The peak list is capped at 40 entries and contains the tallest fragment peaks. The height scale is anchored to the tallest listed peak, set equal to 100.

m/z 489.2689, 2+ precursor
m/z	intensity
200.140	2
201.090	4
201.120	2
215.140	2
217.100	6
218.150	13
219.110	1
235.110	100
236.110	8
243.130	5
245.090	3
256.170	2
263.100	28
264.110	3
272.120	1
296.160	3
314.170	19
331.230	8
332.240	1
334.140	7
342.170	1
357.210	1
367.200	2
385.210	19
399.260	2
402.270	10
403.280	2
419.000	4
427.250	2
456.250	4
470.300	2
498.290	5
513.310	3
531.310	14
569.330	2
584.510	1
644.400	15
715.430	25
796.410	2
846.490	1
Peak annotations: 218.150 is y2 +AK, 331.230 is y3 +L, 402.270 is y4 +A, 531.310 is y5 +E, 644.400 is y6 +I, 715.430 is y7 +A, 263.100 is b2 +DF, 334.140 is b3 +A, 200.140 is y2-H2O, 201.120 is y2-NH3, 513.310 is y5-H2O, 245.090 is b2-H2O, 235.110 is a2, 219.110 is internal FA, 296.160 is internal AIE-H2O, 314.170 is internal AIE, 427.250 is internal IEAL
Putative peptide: DFAIEALAK (prob. 75%); or DFALEALAK (prob. 20%)
Observed mass: 976.523 Da

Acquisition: The sample is from Rattus norvegicus. The digest was prepared with trypsin. Instrument | Q Exactive HF-X.